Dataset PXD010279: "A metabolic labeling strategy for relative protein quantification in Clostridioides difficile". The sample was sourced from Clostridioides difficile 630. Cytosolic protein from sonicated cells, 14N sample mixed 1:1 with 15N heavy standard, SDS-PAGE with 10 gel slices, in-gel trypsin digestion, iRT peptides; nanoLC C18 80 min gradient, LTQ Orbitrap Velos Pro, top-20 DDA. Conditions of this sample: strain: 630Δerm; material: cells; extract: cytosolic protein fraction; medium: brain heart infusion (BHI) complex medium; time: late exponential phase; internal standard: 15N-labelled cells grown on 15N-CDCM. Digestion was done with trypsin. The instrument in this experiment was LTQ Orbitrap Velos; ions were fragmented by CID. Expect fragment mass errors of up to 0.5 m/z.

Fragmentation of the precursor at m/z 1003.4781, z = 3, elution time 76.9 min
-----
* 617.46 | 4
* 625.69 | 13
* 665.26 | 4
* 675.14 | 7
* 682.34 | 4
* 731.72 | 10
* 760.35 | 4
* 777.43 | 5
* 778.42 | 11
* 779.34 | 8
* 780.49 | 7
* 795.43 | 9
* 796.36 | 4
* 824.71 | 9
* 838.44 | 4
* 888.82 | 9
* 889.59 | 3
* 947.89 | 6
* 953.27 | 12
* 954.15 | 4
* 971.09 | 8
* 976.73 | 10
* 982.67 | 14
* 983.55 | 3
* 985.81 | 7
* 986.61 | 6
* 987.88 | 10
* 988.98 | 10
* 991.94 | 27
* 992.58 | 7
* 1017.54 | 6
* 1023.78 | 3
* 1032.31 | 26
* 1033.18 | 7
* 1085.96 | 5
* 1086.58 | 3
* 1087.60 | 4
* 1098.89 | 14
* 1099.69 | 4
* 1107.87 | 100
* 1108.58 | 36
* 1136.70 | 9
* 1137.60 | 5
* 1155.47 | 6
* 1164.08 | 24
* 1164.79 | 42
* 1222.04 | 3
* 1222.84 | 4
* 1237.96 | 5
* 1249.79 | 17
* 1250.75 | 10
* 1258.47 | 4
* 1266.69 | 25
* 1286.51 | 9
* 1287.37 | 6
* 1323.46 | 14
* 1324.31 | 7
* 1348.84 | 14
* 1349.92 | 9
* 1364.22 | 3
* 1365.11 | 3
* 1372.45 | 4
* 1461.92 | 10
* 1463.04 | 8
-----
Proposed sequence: TFDNGM[+15.9949]IC[+47.9847]ASEQSVIVLENIYNEVKK
Estimated probability: 0.90
Lower-ranked matches: nothing close
Molecular formula: C128H206N32O47S2
Monoisotopic mass: 3007.4155 Da
Error: -1.0 ppm
Matched intensity: 50%
Backbone bonds with an ion: 14 of 25
Protein match: Aldehyde-alcohol dehydrogenase (adhE1, Q184F6)
Observed mass: 3007.412 Da
Residues whose order the peaks leave open: T1-D3, N4-G5, S13-V14, E18-Y21, N22-K26
Peak annotations:
-----
* 617.46 | 4 (y(5))
* 625.69 | 13 (y(10)²⁺)
* 665.26 | 4 (n/a)
* 675.14 | 7 (n/a)
* 682.34 | 4 (b(6))
* 731.72 | 10 (y(12)²⁺)
* 760.35 | 4 (n/a)
* 777.43 | 5 (b(7)-H2O)
* 778.42 | 11 (b(7)-NH3)
* 779.34 | 8 (n/a)
* 780.49 | 7 (n/a)
* 795.43 | 9 (b(7))
* 796.36 | 4 (b(7) M+1)
* 824.71 | 9 (y(14)²⁺)
* 838.44 | 4 (n/a)
* 888.82 | 9 (y(15)²⁺)
* 889.59 | 3 (n/a)
* 947.89 | 6 (n/a)
* 953.27 | 12 (y(16)²⁺)
* 954.15 | 4 (n/a)
* 971.09 | 8 (n/a)
* 976.73 | 10 (n/a)
* 982.67 | 14 (n/a)
* 983.55 | 3 (n/a)
* 985.81 | 7 (n/a)
* 986.61 | 6 (n/a)
* 987.88 | 10 (n/a)
* 988.98 | 10 (n/a)
* 991.94 | 27 (n/a)
* 992.58 | 7 (n/a)
* 1017.54 | 6 (b(9))
* 1023.78 | 3 (n/a)
* 1032.31 | 26 (y(18)²⁺)
* 1033.18 | 7 (n/a)
* 1085.96 | 5 (n/a)
* 1086.58 | 3 (n/a)
* 1087.60 | 4 (n/a)
* 1098.89 | 14 (n/a)
* 1099.69 | 4 (n/a)
* 1107.87 | 100 (y(19)²⁺)
* 1108.58 | 36 (n/a)
* 1136.70 | 9 (y(9))
* 1137.60 | 5 (y(9) M+1)
* 1155.47 | 6 (n/a)
* 1164.08 | 24 (y(20)²⁺)
* 1164.79 | 42 (n/a)
* 1222.04 | 3 (n/a)
* 1222.84 | 4 (n/a)
* 1237.96 | 5 (y(21)²⁺)
* 1249.79 | 17 (y(10))
* 1250.75 | 10 (y(10) M+1)
* 1258.47 | 4 (n/a)
* 1266.69 | 25 (n/a)
* 1286.51 | 9 (n/a)
* 1287.37 | 6 (n/a)
* 1323.46 | 14 (y(23)²⁺)
* 1324.31 | 7 (n/a)
* 1348.84 | 14 (y(11))
* 1349.92 | 9 (y(11) M+1)
* 1364.22 | 3 (n/a)
* 1365.11 | 3 (n/a)
* 1372.45 | 4 (n/a)
* 1461.92 | 10 (y(12))
* 1463.04 | 8 (y(12) M+1)
-----